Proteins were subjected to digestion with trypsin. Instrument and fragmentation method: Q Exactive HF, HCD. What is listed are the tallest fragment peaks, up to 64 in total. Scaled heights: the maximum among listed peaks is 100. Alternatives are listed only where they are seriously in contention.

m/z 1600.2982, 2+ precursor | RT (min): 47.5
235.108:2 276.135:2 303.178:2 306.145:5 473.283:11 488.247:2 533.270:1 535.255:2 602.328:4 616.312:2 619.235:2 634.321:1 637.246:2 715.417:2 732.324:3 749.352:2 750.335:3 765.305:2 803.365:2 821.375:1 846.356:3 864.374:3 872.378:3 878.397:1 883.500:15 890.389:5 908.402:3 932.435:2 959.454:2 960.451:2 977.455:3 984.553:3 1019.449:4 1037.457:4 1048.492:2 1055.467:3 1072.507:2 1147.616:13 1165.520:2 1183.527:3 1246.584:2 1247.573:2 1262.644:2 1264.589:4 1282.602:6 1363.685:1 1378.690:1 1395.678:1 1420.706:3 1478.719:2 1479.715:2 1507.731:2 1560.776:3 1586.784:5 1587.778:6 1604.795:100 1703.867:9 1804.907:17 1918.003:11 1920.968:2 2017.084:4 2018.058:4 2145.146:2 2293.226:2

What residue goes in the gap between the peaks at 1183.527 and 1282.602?
Peak-to-peak difference 99.075; matches valine (V), residue mass 99.068.

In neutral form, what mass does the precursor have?
(m/z − 1.00728) × 2 = 3198.582 Da.

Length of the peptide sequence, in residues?
Number of residues: 30.

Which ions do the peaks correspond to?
[(235.108, "b2+"), (276.135, "FQ internal"), (303.178, "y2+"), (306.145, "b3+"), (473.283, "y4+"), (602.328, "y5+"), (715.417, "y6+"), (732.324, "b7-H2O+"), (750.335, "b7+"), (883.500, "y8+"), (890.389, "b9-H2O+"), (908.402, "b9+"), (984.553, "y9+"), (1037.457, "b10-H2O+"), (1055.467, "b10+"), (1147.616, "y10+"), (1165.520, "b11-H2O+"), (1183.527, "b11+"), (1262.644, "y11+"), (1264.589, "b12-H2O+"), (1282.602, "b12+"), (1363.685, "y12+"), (1395.678, "b13+"), (1420.706, "y13+"), (1478.719, "b14-H2O+"), (1479.715, "b14-NH3+"), (1507.731, "y14+"), (1586.784, "y15-H2O+"), (1587.778, "y15-NH3+"), (1604.795, "y15+"), (1703.867, "y16+"), (1804.907, "y17+"), (1918.003, "y18+"), (2017.084, "y19+"), (2145.146, "y20+")]

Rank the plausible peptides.
SFAIDDTGTFQVITVPSGTDYTPALEGLQR, probability 0.99

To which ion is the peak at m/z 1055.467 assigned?
m/z 1055.467 represents b10+, namely the first 10 residues (SFAIDDTGTF), charge 1+.

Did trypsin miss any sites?
The peptide contains none.